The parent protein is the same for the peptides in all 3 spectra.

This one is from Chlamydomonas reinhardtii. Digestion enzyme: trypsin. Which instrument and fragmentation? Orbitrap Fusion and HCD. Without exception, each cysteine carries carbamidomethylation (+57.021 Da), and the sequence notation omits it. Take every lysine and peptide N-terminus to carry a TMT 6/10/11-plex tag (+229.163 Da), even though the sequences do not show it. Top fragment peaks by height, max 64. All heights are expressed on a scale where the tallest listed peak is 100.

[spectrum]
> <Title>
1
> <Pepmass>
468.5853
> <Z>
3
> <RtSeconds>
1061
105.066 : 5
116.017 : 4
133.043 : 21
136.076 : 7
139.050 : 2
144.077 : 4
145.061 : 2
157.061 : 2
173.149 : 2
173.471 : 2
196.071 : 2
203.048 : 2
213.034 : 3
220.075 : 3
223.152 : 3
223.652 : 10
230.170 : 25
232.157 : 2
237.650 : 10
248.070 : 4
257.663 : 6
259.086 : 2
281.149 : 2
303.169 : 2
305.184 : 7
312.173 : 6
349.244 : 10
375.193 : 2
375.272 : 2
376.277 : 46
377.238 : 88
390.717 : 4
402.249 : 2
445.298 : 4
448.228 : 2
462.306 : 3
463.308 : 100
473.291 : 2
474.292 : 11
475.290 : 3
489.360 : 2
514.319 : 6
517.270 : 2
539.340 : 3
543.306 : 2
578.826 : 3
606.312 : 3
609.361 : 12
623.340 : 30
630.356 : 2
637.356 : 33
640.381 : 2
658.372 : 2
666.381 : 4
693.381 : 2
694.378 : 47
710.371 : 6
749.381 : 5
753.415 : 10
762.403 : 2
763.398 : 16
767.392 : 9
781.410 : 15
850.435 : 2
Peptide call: FPYGSCSK - 99%
Peak assignments: y1 = 376.277; y2 = 463.308; y2++ = 232.157; y3 = 623.340; y3++ = 312.173; y4 = 710.371; y5 = 767.392; b1 = 377.238; b2 = 474.292; b3 = 637.356; b4 = 694.378; b5 = 781.410; y2-H2O = 445.298; y2-H2O++ = 223.152; y3-NH3 = 606.312; y3-H2O++ = 303.169; y5-H2O = 749.381; y5-H2O++ = 375.193; b5-H2O = 763.398; a1 = 349.244; a3 = 609.361; a4 = 666.381; a5 = 753.415; int GS = 145.061; int SC-CO = 220.075; int SC = 248.070; imm. C(cam) = 133.043; imm. Y = 136.076; whole tag = 230.170

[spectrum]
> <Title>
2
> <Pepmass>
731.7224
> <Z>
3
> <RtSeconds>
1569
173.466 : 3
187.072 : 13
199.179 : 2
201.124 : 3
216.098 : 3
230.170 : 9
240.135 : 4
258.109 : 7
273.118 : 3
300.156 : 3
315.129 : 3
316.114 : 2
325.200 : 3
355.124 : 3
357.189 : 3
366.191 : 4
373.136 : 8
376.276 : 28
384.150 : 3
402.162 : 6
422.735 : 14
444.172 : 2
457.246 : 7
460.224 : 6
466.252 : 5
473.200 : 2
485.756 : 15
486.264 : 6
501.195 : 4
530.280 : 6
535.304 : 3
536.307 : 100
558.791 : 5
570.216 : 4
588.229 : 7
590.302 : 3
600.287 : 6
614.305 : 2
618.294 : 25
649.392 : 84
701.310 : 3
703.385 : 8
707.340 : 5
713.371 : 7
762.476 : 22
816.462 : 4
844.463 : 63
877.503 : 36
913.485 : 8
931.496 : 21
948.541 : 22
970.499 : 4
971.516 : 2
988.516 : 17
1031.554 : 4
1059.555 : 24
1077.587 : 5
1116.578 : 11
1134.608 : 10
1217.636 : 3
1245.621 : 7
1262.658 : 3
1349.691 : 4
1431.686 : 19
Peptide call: DDGTIISGAGEADIICK - 99%
Peak assignments: y1 = 376.276; y2 = 536.307; y3 = 649.392; y3++ = 325.200; y4 = 762.476; y5 = 877.503; y6 = 948.541; y7 = 1077.587; y8 = 1134.608; y10 = 1262.658; y11 = 1349.691; b2 = 460.224; b4 = 618.294; b6 = 844.463; b7 = 931.496; b8 = 988.516; b9 = 1059.555; b10 = 1116.578; b11 = 1245.621; b13 = 1431.686; b4-H2O = 600.287; b5-H2O = 713.371; b7-H2O = 913.485; b8-H2O = 970.499; a4 = 590.302; a9 = 1031.554; int GE = 187.072; int IS = 201.124; int SGA = 216.098; int AGE = 258.109; int SGAG = 273.118; int ADI = 300.156; int GAGE = 315.129; int EAD = 316.114; int GEAD = 373.136; whole tag = 230.170

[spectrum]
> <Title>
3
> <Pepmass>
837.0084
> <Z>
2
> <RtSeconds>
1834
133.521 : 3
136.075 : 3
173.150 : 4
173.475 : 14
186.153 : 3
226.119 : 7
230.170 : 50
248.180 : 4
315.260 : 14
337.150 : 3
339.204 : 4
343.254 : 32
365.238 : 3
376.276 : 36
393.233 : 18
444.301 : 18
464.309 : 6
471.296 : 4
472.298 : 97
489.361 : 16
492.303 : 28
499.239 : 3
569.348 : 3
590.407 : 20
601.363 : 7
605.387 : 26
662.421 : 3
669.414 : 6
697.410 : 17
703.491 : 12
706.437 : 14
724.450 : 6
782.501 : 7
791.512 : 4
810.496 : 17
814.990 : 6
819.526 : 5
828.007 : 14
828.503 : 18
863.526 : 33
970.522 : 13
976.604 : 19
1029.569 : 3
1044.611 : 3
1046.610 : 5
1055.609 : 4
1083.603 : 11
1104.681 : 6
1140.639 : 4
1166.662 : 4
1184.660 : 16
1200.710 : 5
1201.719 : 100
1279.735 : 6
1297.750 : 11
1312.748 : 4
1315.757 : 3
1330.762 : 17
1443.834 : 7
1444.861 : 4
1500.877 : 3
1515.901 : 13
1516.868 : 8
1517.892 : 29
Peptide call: LEPQICLTIK - 99%
Peak assignments: y1 = 376.276; y2 = 489.361; y3 = 590.407; y4 = 703.491; y5 = 863.526; y6 = 976.604; y7 = 1104.681; y8 = 1201.719; y8++ = 601.363; y9 = 1330.762; b1 = 343.254; b2 = 472.298; b3 = 569.348; b4 = 697.410; b5 = 810.496; b6 = 970.522; b7 = 1083.603; b8 = 1184.660; b9 = 1297.750; y9-H2O = 1312.748; b8-H2O = 1166.662; b9-H2O = 1279.735; a1 = 315.260; a2 = 444.301; a4 = 669.414; a5 = 782.501; a7 = 1055.609; precursor-H2O++ = 828.007; precursor-NH3++ = 828.503; int PQ = 226.119; int PQI = 339.204; whole tag = 230.170

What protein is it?
Pherophorin domain-containing protein (CHLRE_24g755997v5, A0A2K3CN56).

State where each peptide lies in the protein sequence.
FPYGSCSK (85-92), DDGTIISGAGEADIICK (382-398), LEPQICLTIK (594-603).

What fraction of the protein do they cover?
Out of 648 residues, 35; that is 5%.